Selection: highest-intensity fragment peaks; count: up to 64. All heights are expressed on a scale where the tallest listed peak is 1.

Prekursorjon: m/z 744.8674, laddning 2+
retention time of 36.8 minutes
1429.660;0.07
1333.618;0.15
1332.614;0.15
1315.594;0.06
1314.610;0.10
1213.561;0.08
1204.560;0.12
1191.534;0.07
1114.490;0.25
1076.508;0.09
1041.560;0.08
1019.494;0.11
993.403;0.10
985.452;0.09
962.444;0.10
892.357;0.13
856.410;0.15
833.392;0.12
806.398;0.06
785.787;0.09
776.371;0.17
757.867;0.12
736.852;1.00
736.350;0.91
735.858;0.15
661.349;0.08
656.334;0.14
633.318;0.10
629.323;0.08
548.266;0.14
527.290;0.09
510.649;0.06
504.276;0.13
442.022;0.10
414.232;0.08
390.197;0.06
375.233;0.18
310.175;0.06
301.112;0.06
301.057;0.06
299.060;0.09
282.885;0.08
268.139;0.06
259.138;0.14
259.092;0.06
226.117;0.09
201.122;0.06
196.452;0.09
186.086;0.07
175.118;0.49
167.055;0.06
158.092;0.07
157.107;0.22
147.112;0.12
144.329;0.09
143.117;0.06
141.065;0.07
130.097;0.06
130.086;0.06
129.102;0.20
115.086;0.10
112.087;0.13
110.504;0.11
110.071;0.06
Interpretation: RQLEEAEEEVTR
Confidence: 0.99
Modified residues: none
Formula: C60H101N19O25
Precursor error: -0.9 ppm
Share of listed intensity explained: 62%
Protein: Myosin-9 (MYH9, A0A671YDP7)
Position in protein: 1905-1916
Protein's organism: Sparus aurata
Observed mass: 1487.720 Da
Labelled peaks:
y1 175.118
y3 375.233
y4 504.276
y5 633.318
y7 833.392
y8 962.444
y10 1204.560
y11 1332.614
b4 527.290
b5 656.334
b7 856.410
b8 985.452
b9 1114.490
b10 1213.561
b11 1314.610
y1-H2O 157.107
y1-NH3 158.092
y2-NH3 259.138
y11-NH3 1315.594
b2-NH3 268.139
precursor-H2O^2 735.858
precursor-NH3^2 736.350
internal VT 201.122
internal EE 259.092
imm(R-NH3) 112.087
precursor-NH3^2 isotope 736.852
y11 isotope 1333.618

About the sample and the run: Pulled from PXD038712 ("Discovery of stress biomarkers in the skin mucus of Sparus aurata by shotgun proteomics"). Source organism: Sparus aurata. Sample conditions: material: skin mucus; treatment: hypoxia. For digestion, trypsin was used. Acquisition was done on Q Exactive.